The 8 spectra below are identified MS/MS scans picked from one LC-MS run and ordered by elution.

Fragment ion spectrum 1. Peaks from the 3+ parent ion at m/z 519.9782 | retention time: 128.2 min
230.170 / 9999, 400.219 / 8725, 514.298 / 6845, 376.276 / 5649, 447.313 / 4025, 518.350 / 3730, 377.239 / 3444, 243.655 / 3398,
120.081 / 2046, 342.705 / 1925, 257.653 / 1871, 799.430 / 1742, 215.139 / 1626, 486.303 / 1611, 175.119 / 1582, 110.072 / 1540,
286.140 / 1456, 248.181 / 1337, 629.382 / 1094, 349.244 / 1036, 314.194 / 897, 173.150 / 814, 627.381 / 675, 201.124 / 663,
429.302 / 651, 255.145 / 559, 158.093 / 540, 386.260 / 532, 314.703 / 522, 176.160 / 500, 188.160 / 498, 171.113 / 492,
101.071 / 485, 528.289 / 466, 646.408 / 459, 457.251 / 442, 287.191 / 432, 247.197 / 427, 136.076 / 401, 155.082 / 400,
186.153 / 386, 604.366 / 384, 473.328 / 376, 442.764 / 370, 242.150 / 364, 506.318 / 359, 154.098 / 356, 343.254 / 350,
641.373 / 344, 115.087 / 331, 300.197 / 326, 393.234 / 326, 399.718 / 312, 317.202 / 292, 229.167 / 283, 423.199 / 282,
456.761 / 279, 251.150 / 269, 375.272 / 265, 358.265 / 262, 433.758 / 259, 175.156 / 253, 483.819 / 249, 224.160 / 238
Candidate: [TMT6plex]-FHLGDLQAAK[TMT6plex], 0.99
Formula: C66[13C]8H118N16[15N]2O18
Protein's organism: Emiliania huxleyi
Peaks accounted for: 376.276 is y1+ | 447.313 is y2+ | 224.160 is y2++ | 518.350 is y3+ | 646.408 is y4+ | 377.239 is b1+ | 514.298 is b2+ | 257.653 is b2++ | 627.381 is b3+ | 314.194 is b3++ | 342.705 is b4++ | 799.430 is b5+ | 400.219 is b5++ | 456.761 is b6++ | 358.265 is y1-H2O+ | 429.302 is y2-H2O+ | 629.382 is y4-NH3+ | 349.244 is a1+ | 486.303 is a2+ | 171.113 is LG internal | 242.150 is LQ internal | 251.150 is HL internal | 286.140 is LGD internal | 423.199 is HLGD internal | 101.071 is imm(Q) | 110.072 is imm(H) | 120.081 is imm(F) | 230.170 is cleaved tag

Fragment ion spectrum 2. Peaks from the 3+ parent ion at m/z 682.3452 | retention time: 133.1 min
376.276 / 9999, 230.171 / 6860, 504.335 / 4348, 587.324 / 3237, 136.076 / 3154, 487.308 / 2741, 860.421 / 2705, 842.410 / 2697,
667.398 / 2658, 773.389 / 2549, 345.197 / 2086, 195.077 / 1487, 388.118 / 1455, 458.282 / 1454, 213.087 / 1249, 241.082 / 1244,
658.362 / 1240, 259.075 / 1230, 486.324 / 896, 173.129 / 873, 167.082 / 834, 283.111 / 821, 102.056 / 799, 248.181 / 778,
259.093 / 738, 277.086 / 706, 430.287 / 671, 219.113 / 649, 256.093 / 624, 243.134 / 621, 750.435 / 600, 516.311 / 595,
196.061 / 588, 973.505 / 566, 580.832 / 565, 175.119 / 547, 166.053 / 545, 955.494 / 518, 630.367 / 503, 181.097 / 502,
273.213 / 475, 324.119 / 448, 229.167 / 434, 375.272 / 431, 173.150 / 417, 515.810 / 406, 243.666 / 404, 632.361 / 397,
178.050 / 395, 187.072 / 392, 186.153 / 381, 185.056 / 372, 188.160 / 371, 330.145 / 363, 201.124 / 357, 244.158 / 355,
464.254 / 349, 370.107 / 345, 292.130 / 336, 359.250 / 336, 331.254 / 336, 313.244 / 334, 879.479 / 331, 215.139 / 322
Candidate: [TMT6plex]-DIEADSLEEM[Oxidation]YQK[TMT6plex], 0.99
Formula: C82[13C]8H143N17[15N]2O32S
Peaks accounted for: 376.276 is y1+ | 504.335 is y2+ | 667.398 is y3+ | 345.197 is b1+ | 458.282 is b2+ | 587.324 is b3+ | 658.362 is b4+ | 773.389 is b5+ | 860.421 is b6+ | 973.505 is b7+ | 359.250 is y1-NH3+ | 486.324 is y2-H2O+ | 487.308 is y2-NH3+ | 244.158 is y2-NH3++ | 750.435 is y4-CH4SO+ | 879.479 is y5-CH4SO+ | 842.410 is b6-H2O+ | 955.494 is b7-H2O+ | 430.287 is a2+ | 630.367 is a4+ | 173.129 is SL-CO internal | 187.072 is AD internal | 201.124 is SL internal | 215.139 is IE-CO internal | 241.082 is EE-H2O internal | 243.134 is IE internal | 259.075 is EM[Oxidation]-H2O internal | 259.093 is EE internal | 277.086 is EM[Oxidation] internal | 292.130 is YQ internal | 102.056 is imm(E) | 136.076 is imm(Y) | 230.171 is cleaved tag

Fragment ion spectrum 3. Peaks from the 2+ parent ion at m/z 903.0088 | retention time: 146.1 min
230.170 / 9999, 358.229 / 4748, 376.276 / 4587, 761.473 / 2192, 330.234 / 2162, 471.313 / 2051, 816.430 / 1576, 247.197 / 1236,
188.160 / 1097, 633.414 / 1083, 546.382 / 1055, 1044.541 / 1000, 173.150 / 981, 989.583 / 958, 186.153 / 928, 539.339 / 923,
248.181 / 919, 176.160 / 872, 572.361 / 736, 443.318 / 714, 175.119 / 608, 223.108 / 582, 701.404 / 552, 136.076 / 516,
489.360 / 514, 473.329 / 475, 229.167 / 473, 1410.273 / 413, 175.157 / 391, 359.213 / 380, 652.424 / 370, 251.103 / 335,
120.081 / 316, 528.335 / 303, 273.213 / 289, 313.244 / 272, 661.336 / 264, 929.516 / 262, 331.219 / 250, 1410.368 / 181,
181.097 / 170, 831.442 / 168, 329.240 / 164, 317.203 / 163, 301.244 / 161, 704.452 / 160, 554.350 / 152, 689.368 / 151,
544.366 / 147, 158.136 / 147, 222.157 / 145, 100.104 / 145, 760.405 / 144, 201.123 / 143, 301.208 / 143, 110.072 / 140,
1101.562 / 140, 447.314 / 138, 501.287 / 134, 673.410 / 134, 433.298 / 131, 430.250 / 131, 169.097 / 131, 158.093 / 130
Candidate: [TMT6plex]-QLTEDLDGASGLK[TMT6plex], 0.99
Formula: C72[13C]8H135N17[15N]2O27
Protein's organism: Emiliania huxleyi
Peaks accounted for: 376.276 is y1+ | 489.360 is y2+ | 546.382 is y3+ | 633.414 is y4+ | 704.452 is y5+ | 761.473 is y6+ | 989.583 is y8+ | 358.229 is b1+ | 471.313 is b2+ | 572.361 is b3+ | 701.404 is b4+ | 816.430 is b5+ | 929.516 is b6+ | 1044.541 is b7+ | 1101.562 is b8+ | 554.350 is b3-H2O+ | 330.234 is a1+ | 443.318 is a2+ | 544.366 is a3+ | 673.410 is a4+ | 230.170 is cleaved tag

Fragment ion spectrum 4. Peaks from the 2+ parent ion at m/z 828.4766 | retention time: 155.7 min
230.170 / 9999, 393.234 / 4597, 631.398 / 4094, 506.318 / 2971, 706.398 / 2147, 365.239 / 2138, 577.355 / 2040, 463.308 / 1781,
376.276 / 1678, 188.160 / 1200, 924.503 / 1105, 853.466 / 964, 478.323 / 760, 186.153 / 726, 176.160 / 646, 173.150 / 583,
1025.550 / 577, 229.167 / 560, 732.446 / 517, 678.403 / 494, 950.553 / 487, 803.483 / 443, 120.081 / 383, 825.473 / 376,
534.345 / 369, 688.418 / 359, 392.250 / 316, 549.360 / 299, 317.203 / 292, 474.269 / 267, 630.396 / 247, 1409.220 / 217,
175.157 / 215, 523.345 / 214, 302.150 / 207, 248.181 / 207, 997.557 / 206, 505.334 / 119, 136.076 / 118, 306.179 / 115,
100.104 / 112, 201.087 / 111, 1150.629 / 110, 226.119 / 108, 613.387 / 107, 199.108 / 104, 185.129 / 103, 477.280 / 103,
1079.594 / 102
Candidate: [TMT6plex]-YLAEFATPASK[TMT6plex], 0.99
Formula: C72[13C]8H124N14[15N]2O21
Peaks accounted for: 376.276 is y1+ | 463.308 is y2+ | 534.345 is y3+ | 631.398 is y4+ | 732.446 is y5+ | 803.483 is y6+ | 950.553 is y7+ | 1079.594 is y8+ | 1150.629 is y9+ | 393.234 is b1+ | 506.318 is b2+ | 577.355 is b3+ | 706.398 is b4+ | 853.466 is b5+ | 924.503 is b6+ | 1025.550 is b7+ | 613.387 is y4-H2O+ | 365.239 is a1+ | 478.323 is a2+ | 549.360 is a3+ | 678.403 is a4+ | 825.473 is a5+ | 997.557 is a7+ | 185.129 is LA internal | 199.108 is TP internal | 201.087 is AE internal | 120.081 is imm(F) | 136.076 is imm(Y) | 230.170 is cleaved tag

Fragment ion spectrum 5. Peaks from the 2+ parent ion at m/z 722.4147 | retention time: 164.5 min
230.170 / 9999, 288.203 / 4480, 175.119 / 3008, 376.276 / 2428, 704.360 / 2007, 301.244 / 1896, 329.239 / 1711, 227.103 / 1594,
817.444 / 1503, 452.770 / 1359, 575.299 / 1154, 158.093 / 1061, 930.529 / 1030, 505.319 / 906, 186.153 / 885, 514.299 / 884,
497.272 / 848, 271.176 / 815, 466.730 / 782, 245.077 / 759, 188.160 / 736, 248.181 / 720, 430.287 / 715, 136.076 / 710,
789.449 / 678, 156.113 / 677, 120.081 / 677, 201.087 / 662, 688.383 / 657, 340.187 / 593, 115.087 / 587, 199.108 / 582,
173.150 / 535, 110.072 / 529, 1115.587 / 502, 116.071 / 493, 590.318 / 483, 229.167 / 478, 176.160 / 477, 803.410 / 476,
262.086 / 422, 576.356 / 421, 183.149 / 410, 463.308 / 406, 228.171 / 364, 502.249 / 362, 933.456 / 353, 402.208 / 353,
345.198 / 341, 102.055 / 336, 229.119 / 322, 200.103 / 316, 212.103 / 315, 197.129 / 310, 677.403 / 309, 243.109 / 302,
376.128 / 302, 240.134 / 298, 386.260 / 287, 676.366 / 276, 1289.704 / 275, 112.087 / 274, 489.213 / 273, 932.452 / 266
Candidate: [TMT6plex]-VTC[Carbamidomethyl]NLLPELR, 0.99
Formula: C60[13C]4H111N16[15N]O18S
Peaks accounted for: 175.119 is y1+ | 288.203 is y2+ | 514.299 is y4+ | 1115.587 is y9+ | 329.239 is b1+ | 430.287 is b2+ | 590.318 is b3+ | 704.360 is b4+ | 817.444 is b5+ | 930.529 is b6+ | 158.093 is y1-NH3+ | 271.176 is y2-NH3+ | 497.272 is y4-NH3+ | 301.244 is a1+ | 676.366 is a4+ | 789.449 is a5+ | 340.187 is LPE internal | 376.128 is TC[Carbamidomethyl]N internal | 489.213 is TC[Carbamidomethyl]NL internal | 102.055 is imm(E) | 112.087 is imm(R-NH3) | 230.170 is cleaved tag

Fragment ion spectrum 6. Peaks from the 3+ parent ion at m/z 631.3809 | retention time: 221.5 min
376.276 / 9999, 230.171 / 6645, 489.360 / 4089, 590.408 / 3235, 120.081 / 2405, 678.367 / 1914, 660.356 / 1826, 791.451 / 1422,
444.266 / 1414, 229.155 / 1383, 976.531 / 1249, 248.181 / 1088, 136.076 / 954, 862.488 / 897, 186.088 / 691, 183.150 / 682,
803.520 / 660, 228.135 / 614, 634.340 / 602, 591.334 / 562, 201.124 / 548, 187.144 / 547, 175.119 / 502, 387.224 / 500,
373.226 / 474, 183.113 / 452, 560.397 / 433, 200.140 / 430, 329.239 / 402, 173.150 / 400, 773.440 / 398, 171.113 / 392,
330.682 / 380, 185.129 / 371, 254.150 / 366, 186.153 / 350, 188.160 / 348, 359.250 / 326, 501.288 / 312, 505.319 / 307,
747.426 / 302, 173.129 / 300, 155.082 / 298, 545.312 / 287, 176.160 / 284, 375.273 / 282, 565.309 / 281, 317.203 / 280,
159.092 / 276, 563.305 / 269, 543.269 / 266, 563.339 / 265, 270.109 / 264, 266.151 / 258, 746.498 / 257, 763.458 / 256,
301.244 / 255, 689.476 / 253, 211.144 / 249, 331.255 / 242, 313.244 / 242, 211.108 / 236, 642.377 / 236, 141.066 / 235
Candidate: [TMT6plex]-VDFSLANLGGVTLK[TMT6plex], 0.99
Formula: C81[13C]8H148N18[15N]2O24
Protein's organism: Emiliania huxleyi
Peaks accounted for: 376.276 is y1+ | 489.360 is y2+ | 590.408 is y3+ | 689.476 is y4+ | 746.498 is y5+ | 803.520 is y6+ | 329.239 is b1+ | 444.266 is b2+ | 591.334 is b3+ | 678.367 is b4+ | 791.451 is b5+ | 862.488 is b6+ | 976.531 is b7+ | 359.250 is y1-NH3+ | 660.356 is b4-H2O+ | 773.440 is b5-H2O+ | 301.244 is a1+ | 563.339 is a3+ | 763.458 is a5+ | 171.113 is LG internal | 173.129 is SL-CO internal | 183.113 is SL-H2O internal | 185.129 is LA internal | 186.088 is AN internal | 200.140 is NL-CO internal | 201.124 is SL internal | 228.135 is NL internal | 120.081 is imm(F) | 230.171 is cleaved tag

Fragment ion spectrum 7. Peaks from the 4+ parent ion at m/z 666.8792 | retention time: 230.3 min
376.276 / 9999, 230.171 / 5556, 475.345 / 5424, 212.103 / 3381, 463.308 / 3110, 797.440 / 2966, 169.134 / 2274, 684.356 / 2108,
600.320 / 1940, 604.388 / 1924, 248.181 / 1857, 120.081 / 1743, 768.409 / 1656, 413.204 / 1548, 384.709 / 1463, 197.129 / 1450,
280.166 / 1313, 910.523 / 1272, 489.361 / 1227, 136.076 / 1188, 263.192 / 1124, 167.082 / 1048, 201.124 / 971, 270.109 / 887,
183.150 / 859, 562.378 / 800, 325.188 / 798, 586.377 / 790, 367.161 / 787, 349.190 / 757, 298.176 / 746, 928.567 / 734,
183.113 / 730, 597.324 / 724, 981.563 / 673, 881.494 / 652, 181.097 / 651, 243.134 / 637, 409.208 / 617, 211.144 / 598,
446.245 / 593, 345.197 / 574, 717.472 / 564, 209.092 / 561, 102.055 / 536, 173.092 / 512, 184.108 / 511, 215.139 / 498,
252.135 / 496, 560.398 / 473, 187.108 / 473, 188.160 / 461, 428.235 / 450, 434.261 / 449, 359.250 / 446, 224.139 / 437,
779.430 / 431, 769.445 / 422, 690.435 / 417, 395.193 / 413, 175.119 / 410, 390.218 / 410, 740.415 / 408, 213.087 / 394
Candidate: [TMT6plex]-FGYSILATPVTDIEPNLEVK[TMT6plex], 0.99
Formula: C118[13C]8H200N24[15N]2O36
Protein's organism: Emiliania huxleyi
Peaks accounted for: 376.276 is y1+ | 475.345 is y2+ | 604.388 is y3+ | 717.472 is y4+ | 928.567 is y6+ | 434.261 is b2+ | 597.324 is b3+ | 684.356 is b4+ | 797.440 is b5+ | 910.523 is b6+ | 981.563 is b7+ | 359.250 is y1-NH3+ | 586.377 is y3-H2O+ | 779.430 is b5-H2O+ | 769.445 is a5+ | 280.166 is TPV-H2O internal | 298.176 is TPV internal | 325.188 is PNL internal | 413.204 is PVTD internal | 102.055 is imm(E) | 120.081 is imm(F) | 136.076 is imm(Y) | 230.171 is cleaved tag

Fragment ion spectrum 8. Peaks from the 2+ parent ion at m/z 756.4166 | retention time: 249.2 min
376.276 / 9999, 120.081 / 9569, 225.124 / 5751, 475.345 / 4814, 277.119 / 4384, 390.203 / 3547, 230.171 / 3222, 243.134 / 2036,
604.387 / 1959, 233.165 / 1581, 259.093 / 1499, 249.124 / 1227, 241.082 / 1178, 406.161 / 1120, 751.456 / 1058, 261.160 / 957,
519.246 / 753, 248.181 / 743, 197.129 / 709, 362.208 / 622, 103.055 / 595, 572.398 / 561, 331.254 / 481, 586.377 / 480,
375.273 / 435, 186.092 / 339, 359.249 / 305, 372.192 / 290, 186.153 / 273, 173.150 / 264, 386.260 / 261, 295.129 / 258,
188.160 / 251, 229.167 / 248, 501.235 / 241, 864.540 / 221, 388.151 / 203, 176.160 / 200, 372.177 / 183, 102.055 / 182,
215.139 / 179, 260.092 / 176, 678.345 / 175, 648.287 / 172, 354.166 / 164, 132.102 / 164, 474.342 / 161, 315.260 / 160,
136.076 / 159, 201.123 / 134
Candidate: [Acetyl]-SLFEELFEVK[TMT6plex], 0.99
Formula: C69[13C]4H111N12[15N]O21
Protein's organism: Emiliania huxleyi
Peaks accounted for: 376.276 is y1+ | 475.345 is y2+ | 604.387 is y3+ | 751.456 is y4+ | 864.540 is y5+ | 243.134 is b2+ | 390.203 is b3+ | 519.246 is b4+ | 648.287 is b5+ | 359.249 is y1-NH3+ | 586.377 is y3-H2O+ | 225.124 is b2-H2O+ | 372.192 is b3-H2O+ | 501.235 is b4-H2O+ | 102.055 is a1+ | 215.139 is a2+ | 362.208 is a3+ | 233.165 is LF-CO internal | 241.082 is EE-H2O internal | 249.124 is FE-CO internal | 259.093 is EE internal | 261.160 is LF internal | 277.119 is FE internal | 354.166 is EEL-H2O internal | 372.177 is EEL internal | 388.151 is FEE-H2O internal | 406.161 is FEE internal | 120.081 is imm(F) | 230.171 is cleaved tag

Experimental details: The specimen is from Emiliania huxleyi. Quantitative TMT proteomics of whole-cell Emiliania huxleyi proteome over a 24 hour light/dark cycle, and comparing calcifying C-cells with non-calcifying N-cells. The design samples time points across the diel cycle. Cells sonicated in SDS buffer, FASP/on-filter tryptic digest, TMT labelling, C18 desalting; nanoLC (EASY-nLC 1000, C18, 4 h gradient) on Q Exactive HF. Peptides were produced with trypsin as the protease. Fragmentation: HCD; instrument: Q Exactive HF.